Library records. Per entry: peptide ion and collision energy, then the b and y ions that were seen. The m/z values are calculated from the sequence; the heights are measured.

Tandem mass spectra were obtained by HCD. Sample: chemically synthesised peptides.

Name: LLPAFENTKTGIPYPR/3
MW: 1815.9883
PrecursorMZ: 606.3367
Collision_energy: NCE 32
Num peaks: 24
175.119 61 y1
227.175 197 b2
266.648 141 y4++
272.172 93 y2
435.235 17 y3
466.272 18 y8++
507.785 21 b9++
532.288 999 y4
573.817 80 y10++
638.338 79 y11++
645.372 55 y5
702.393 264 y6
711.872 446 y12++
747.391 351 y13++
785.419 19 b7
795.917 905 y14++
803.441 409 y7
852.459 25 y15++
931.536 111 y8
1014.562 11 b9
1032.584 84 y9
1146.627 92 y10
1275.669 52 y11
1493.775 12 y13

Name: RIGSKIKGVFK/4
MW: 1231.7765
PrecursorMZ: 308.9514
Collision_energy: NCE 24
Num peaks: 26
147.113 478 y1
270.192 486 b2
280.852 205 b8+++
289.687 88 y5++
294.181 999 y2
302.864 310 y8+++
313.875 115 b9+++
321.871 133 y9+++
327.214 561 b3
328.216 132 b6++
346.229 471 y6++
362.898 133 b10+++
392.264 158 b7++
393.250 136 y3
410.276 288 y7++
414.246 461 b4
420.774 194 b8++
450.271 660 y4
453.792 243 y8++
470.309 272 b9++
482.303 297 y9++
542.341 357 b5
543.843 66 b10++
578.366 407 y5
655.425 128 b6
691.450 187 y6

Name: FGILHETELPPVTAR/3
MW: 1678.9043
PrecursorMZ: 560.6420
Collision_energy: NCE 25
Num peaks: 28
175.119 2 y1
205.097 10 b2
272.166 53 y5++
318.181 6 b3
320.692 999 y6++
347.204 18 y3
377.235 17 y7++
399.711 6 b7++
446.272 26 y4
464.232 65 b8++
520.774 72 b9++
543.325 438 y5
568.324 14 b5
569.301 45 b10++
617.827 3 b11++
625.330 8 y11++
640.378 433 y6
681.872 13 y12++
697.367 22 b6
717.885 3 b13++
738.414 14 y13++
753.462 18 y7
766.925 35 y14++
798.414 18 b7
927.457 250 b8
983.552 2 y9
1040.541 405 b9
1112.595 2 y10

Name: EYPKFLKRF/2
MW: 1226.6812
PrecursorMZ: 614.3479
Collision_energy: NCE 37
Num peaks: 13
166.086 117 y1
293.113 50 b2
322.187 64 y2
419.769 141 y6++
450.282 119 y3
468.295 393 y7++
531.808 67 b8++
549.827 32 y8++
563.366 460 y4
665.329 20 b5
710.435 999 y5
838.530 412 y6
935.583 761 y7

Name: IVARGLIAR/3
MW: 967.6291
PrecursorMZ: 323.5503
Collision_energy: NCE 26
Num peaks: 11
175.119 36 y1
213.160 18 b2
246.156 14 y2
343.227 7 y6++
359.240 17 y3
378.746 657 y7++
428.280 999 y8++
472.324 4 y4
497.319 6 b5
529.346 36 y5
610.404 19 b6

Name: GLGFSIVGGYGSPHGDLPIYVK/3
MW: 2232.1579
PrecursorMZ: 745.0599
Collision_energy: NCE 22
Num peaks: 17
147.113 102 y1
171.113 155 b2
228.134 170 b3
246.181 42 y2
375.203 153 b4
462.235 83 b5
569.816 97 y10++
575.319 212 b6
613.332 151 y11++
641.843 66 y12++
674.387 431 b7
751.886 301 y14++
780.396 999 y15++
829.930 990 y16++
886.473 272 y17++
929.989 708 y18++
1032.033 283 y20++

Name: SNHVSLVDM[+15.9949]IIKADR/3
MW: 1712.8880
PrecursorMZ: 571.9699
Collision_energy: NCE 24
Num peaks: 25
175.119 173 y1
202.082 69 b2
245.143 15 y4++
290.146 26 y2
301.685 64 y5++
339.141 315 b3
361.183 52 y3
426.714 25 b8++
431.744 172 y7++
438.210 269 b4
489.278 155 y4
500.232 49 b9++
525.242 49 b5
538.792 107 y9++
595.334 105 y10++
602.362 135 y5
638.850 999 y11++
688.384 619 y12++
715.446 52 y6
737.394 58 b7
756.914 186 y13++
770.395 136 b14++
852.421 46 b8
977.508 21 y8
1112.541 19 b10

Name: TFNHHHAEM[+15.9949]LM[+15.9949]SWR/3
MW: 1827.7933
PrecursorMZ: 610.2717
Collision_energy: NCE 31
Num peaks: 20
175.119 268 y1
249.123 702 b2
387.675 633 b6++
423.194 770 b7++
448.230 479 y3
487.715 610 b8++
561.233 868 b9++
595.266 564 y4
596.766 589 y9++
617.775 179 b10++
637.284 617 b5
665.295 658 y10++
708.350 246 y5
733.824 474 y11++
774.343 173 b6
790.846 999 y12++
855.385 252 y6
864.380 227 y13++
984.428 156 y7
1055.465 250 y8

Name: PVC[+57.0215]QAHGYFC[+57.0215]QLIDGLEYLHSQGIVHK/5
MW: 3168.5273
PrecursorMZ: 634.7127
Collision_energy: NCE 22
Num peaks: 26
147.113 8 y1
197.128 16 b2
284.172 9 y2
383.240 17 y3
457.203 10 b8++
475.261 13 y12+++
494.268 18 y13+++
509.793 15 y9++
530.737 46 b9++
532.611 42 y14+++
570.305 69 y15+++
591.325 37 y10++
608.000 18 y16+++
610.752 81 b10++
655.846 132 y11++
674.782 618 b11++
712.388 45 y12++
731.324 453 b12++
740.899 234 y13++
768.436 11 y7
787.866 13 b13++
798.412 999 y14++
854.954 393 y15++
873.890 28 b15++
905.495 17 y8
911.497 32 y16++